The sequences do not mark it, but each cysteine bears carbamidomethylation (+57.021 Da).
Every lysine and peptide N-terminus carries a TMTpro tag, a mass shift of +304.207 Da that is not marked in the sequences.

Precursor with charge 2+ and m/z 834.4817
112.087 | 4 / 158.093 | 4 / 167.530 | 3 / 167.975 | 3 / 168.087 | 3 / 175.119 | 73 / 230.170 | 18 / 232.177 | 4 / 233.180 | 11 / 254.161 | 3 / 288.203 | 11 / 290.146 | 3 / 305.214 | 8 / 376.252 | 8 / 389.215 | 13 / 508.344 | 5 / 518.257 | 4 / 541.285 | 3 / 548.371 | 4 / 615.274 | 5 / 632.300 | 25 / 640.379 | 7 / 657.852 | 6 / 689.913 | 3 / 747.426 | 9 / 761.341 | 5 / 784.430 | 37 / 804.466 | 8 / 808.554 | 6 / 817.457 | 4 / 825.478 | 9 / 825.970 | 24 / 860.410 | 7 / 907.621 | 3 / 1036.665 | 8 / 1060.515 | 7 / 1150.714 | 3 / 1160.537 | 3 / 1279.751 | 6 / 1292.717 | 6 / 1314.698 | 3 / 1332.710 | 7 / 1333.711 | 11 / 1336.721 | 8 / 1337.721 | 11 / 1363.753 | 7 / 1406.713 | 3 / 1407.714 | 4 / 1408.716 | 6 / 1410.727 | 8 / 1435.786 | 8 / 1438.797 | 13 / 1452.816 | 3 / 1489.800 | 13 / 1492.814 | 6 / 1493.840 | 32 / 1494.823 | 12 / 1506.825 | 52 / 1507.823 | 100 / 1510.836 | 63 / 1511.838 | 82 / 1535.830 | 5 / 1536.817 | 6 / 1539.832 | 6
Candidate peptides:
  AKVENEVDR 0.99
Calculated mass: 1666.9499 Da
Error: -0.6 ppm
Explained intensity: 33%
Bonds covered: 8 of 8
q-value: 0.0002
Protein's organism: Homo sapiens
Measured neutral mass: 1666.949 Da
Labelled peaks: 175.119 y1, 290.146 y2, 389.215 y3, 518.257 y4, 632.300 y5, 761.341 y6, 860.410 y7, 1292.717 y8, 376.252 b1, 808.554 b2, 907.621 b3, 1036.665 b4, 1150.714 b5, 1279.751 b6, 640.379 b6 2+, 689.913 b7 2+, 1493.840 b8, 747.426 b8 2+, 158.093 y1-NH3, 615.274 y5-NH3, 825.478 prec-H2O 2+, 825.970 prec-NH3 2+, 112.087 immonium R-NH3, 305.214 tag ion

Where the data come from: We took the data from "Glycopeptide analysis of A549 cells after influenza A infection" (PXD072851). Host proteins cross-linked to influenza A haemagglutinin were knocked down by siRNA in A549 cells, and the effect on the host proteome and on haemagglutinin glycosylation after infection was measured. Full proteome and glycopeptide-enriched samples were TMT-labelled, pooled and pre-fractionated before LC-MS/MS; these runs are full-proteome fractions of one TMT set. Sample details: organism: Homo sapiens; influenza A virus; strain: A549; material: cells; fraction: F13. Peptides were produced with trypsin as the protease. The peptide ions were fragmented by HCD.